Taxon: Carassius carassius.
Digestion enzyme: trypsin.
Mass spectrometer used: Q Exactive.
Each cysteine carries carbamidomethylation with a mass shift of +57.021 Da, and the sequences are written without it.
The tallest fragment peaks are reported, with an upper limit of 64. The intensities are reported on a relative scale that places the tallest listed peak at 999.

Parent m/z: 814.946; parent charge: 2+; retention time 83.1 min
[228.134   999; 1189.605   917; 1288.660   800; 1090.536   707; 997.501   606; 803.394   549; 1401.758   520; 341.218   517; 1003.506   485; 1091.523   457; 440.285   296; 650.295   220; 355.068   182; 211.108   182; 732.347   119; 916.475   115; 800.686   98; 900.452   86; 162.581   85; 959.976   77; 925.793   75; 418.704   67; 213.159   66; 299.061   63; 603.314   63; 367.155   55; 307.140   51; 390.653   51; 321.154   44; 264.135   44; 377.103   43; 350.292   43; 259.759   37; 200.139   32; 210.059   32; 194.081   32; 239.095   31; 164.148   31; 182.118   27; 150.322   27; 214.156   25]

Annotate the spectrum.
603.31 -> y5, 732.35 -> y6 +E, 803.39 -> y7 +A, 916.48 -> y8 +I, 1003.51 -> y9 +S, 1090.54 -> y10 +S, 1189.61 -> y11 +V, 1288.66 -> y12 +V, 1401.76 -> y13 +I, 228.13 -> b2 +VQ, 341.22 -> b3 +I, 440.29 -> b4 +V, 211.11 -> b2-NH3, 200.14 -> a2, 213.16 -> IV internal

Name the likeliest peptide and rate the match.
VQIVVSSIAENDNLK [firm, 99%]

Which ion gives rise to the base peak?
The ion b2 accounts for m/z 228.134: the first 2 residues (VQ), charge 1+.

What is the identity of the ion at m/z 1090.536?
Identity of m/z 1090.536: y10 - the last 10 residues (SSIAENDNLK), charge 1+.